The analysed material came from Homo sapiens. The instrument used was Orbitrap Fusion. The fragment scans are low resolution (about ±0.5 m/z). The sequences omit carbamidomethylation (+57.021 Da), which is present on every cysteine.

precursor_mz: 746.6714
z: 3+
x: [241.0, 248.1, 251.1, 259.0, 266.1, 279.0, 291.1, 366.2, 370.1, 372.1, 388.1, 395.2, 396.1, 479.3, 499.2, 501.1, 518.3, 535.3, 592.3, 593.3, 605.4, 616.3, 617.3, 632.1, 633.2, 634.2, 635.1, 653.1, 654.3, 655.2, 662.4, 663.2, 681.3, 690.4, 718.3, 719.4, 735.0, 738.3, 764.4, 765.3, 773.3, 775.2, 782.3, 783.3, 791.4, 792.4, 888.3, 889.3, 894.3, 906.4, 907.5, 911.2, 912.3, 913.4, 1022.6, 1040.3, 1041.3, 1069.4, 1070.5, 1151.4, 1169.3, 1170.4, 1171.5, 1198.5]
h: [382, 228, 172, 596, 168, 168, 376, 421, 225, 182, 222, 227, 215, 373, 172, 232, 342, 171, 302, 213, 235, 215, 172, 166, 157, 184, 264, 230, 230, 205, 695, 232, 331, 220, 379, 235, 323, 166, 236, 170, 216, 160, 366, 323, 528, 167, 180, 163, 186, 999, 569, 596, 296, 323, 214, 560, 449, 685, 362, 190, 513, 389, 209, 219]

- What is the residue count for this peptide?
  Its length is 18 residues.

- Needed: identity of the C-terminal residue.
  K, lysine.

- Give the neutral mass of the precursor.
  Take the m/z, subtract 1.00728, multiply what remains by 3, and you get 2236.992 Da.

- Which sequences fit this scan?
  K(+8.01)EEEEEEEEYDEGSNLK(+8.01)K(+8.01)
Probability correct: 99%

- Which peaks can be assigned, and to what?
  b2-H2O 248.1
b2 266.1
y2 291.1
b3 395.2
y4 518.3
y9²⁺ 535.3
y5 605.4
b5-H2O 635.1
b5 653.1
y6 662.4
y6 iso1 663.2
y7-H2O 773.3
b6 782.3
y7 791.4
y7 iso1 792.4
b7-NH3 894.3
y8 906.4
y8 iso1 907.5
b7 911.2
b7 iso1 912.3
b8 1040.3
b8 iso1 1041.3
y9 1069.4
y9 iso1 1070.5
b9-H2O 1151.4
b9 1169.3
b9 iso1 1170.4
y10 1198.5

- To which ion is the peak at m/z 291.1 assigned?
  That's y2 at m/z 291.1, in other words the last 2 residues (KK), charge 1+.